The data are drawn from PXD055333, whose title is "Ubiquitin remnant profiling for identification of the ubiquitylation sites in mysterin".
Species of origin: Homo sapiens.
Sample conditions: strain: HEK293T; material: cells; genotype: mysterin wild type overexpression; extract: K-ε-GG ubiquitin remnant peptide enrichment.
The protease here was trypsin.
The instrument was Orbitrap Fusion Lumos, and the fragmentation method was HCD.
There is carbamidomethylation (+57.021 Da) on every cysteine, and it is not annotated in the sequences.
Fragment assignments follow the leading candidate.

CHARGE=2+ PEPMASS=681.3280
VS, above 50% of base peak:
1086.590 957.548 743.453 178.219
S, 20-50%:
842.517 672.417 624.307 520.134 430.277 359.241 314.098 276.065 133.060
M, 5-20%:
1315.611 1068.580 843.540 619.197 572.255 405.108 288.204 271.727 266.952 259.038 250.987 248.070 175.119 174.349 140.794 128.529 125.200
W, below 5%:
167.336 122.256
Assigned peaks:
- y1 +R, 175.119
- y2 +L, 288.204
- y3 +A, 359.241
- y4 +A, 430.277
- y5 +K(+114.04), 672.417
- y6 +A, 743.453
- y7 +V, 842.517
- y8 +D, 957.548
- y9 +E, 1086.590
- b2 +DC, 276.065
- b3 +E, 405.108
- b4 +D, 520.134
- b5 +V, 619.197
- y9-H2O, 1068.580
- a2, 248.070
Leading candidate: DCEDVAK(+114.04)AALR [99%]
Modified residues: a diglycine remnant of ubiquitin on K7
Precursor mass error: +0.7 ppm
Intensity explained: 71%
Protein: Armadillo repeat-containing protein 6 (ARMC6, Q6NXE6)
Location: 470-480
Measured neutral mass: 1360.641 Da